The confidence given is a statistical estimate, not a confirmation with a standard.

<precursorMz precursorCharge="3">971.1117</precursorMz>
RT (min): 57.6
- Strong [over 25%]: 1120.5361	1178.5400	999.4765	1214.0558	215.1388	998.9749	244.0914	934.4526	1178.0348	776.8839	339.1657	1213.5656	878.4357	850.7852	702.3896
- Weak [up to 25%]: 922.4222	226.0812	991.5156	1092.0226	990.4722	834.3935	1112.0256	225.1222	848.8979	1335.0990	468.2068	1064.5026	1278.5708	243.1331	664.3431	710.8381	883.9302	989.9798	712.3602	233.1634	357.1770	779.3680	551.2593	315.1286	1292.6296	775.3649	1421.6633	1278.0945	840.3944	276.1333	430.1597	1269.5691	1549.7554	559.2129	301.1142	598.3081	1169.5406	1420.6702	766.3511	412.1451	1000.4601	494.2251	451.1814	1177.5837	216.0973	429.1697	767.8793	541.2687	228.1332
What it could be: {"ELNEADGWETVDETQIYTDEELRR": "99%"}
Mods: none | Elemental formula: C123H187N33O49 | Theoretical neutral mass: 2910.3155 Da | Mass error: -0.8 ppm | Share of listed intensity explained: 72% | Backbone bonds with an ion: 14 of 23 | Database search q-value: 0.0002 | Residues whose order the peaks leave open: E1-L2, T14-I16, Y17-D19, E20-R24
Ions assigned: a2 (215.1388), internal-NE-CO (216.0973), b2-H2O (225.1222), internal-NE-H2O (226.0812), internal-LN (228.1332), b2 (243.1331), internal-NE (244.0914), internal-NEA (315.1286), b3-H2O (339.1657), b3 (357.1770), internal-NEAD (430.1597), b4-H2O (468.2068), y8++ (541.2687), y5 (702.3896), y11++ (712.3602), y12-H2O++ (767.8793), y12++ (776.8839), y13++ (834.3935), y14++ (883.9302), y15++ (934.4526), y16-H2O++ (989.9798), y16-NH3++ (990.4722), y16++ (998.9749), y16++ M+1 (999.4765), y8-NH3 (1064.5026), y17++ (1092.0226), y18-NH3++ (1112.0256), y18++ (1120.5361), y19-NH3++ (1169.5406), y9-NH3 (1177.5837), y19++ (1178.0348), y19++ M+1 (1178.5400), y20++ (1213.5656), y21-NH3++ (1269.5691), y21++ (1278.0945), y22++ (1335.0990)

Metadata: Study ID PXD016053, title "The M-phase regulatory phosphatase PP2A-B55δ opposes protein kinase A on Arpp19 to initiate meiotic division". The sample was taken from Xenopus laevis. The protease used was trypsin. These spectra were measured on Q Exactive Plus.